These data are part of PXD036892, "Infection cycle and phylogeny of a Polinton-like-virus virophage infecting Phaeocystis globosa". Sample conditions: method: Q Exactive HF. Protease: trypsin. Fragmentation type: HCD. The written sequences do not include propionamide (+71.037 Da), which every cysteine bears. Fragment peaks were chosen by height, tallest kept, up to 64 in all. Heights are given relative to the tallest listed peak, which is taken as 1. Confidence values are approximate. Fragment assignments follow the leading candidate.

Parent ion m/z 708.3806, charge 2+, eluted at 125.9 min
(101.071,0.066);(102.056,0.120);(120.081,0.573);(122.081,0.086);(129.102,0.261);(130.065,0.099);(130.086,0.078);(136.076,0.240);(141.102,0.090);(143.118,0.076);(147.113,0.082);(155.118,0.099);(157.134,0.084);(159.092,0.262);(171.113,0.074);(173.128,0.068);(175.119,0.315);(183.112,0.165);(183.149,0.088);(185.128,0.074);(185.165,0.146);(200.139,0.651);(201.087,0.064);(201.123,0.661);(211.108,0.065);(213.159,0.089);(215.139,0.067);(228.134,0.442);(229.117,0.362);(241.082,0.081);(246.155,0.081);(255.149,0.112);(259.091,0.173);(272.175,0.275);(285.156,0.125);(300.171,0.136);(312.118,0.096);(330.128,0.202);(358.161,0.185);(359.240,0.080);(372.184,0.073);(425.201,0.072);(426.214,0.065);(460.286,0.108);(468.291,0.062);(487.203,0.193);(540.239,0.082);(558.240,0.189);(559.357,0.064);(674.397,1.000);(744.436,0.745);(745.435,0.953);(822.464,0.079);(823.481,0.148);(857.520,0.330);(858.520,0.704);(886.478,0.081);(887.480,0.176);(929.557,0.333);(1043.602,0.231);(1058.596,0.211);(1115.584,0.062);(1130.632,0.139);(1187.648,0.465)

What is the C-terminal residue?
That is arginine (R).

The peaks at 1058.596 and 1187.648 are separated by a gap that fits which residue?
A gap of 129.052 fits glutamate (E), residue mass 129.043.

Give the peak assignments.
175.119: y1, 359.240: y3, 674.397: y6, 745.435: y7, 858.520: y8, 929.557: y9, 1058.596: y10, 1187.648: y11, 229.117: b2, 358.161: b3, 487.203: b4, 558.240: b5, 211.108: b2-H2O, 201.123: a2, 157.134: internal AL-CO, 185.128: internal AL, 201.087: internal EA, 241.082: internal EE-H2O, 259.091: internal EE, 312.118: internal EEA-H2O, 330.128: internal EEA, 102.056: immonium E, 120.081: immonium F

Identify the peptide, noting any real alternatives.
DIEEALAPAFAIR (confidence 99%)

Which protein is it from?
CCR4-NOT transcription complex subunit 1 domain-containing protein (PANT1444_LOCUS13039, A0A7S0EXF5, Phaeocystis antarctica), residues 201 to 213.